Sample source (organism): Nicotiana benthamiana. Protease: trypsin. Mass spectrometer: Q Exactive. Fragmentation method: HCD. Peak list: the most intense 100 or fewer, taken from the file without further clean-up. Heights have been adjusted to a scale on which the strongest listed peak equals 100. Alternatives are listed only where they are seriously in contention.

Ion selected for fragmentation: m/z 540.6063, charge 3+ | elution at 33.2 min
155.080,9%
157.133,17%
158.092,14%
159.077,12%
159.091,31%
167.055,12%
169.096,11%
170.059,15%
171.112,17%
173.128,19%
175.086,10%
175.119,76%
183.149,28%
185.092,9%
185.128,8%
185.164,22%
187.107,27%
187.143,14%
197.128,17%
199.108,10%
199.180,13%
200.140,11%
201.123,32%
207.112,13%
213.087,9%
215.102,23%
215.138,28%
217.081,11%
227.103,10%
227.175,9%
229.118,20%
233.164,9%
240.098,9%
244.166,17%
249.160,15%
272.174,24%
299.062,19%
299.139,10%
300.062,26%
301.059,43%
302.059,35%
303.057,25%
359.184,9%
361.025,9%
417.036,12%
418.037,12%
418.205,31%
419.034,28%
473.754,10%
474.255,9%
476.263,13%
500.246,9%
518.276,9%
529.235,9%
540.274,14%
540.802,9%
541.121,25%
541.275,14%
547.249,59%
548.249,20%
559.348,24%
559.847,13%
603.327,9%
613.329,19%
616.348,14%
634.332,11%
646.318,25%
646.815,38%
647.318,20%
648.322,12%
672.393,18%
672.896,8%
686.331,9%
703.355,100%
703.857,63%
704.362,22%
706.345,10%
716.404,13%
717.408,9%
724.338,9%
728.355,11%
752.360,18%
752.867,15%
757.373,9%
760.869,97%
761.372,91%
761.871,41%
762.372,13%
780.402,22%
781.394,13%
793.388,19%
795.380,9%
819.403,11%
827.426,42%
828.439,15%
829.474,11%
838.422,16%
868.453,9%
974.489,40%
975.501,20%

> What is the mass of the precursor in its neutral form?
Result 1618.797 Da; calc: (m/z − 1.00728) × 3.

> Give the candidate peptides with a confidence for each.
#1 VDLLRDDFVEQDR, very high

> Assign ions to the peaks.
y1 at 175.119, y3 at 418.205, y4 at 547.249, y5 at 646.318, y6 at 793.388, y10^2 at 646.815, y11^2 at 703.355, y12^2 at 760.869, b2 at 215.102, b7 at 827.426, b8 at 974.489, y1-NH3 at 158.092, y4-H2O at 529.235, y12-NH3^2 at 752.360, a2 at 187.107, int(LRDD) at 500.246, y4 isotope at 548.249, y10^2 isotope at 647.318, y11^2 isotope at 703.857, y11^2 2nd isotope at 704.362, y12-NH3^2 isotope at 752.867, y12^2 isotope at 761.372, y12^2 2nd isotope at 761.871, y12^2 3rd isotope at 762.372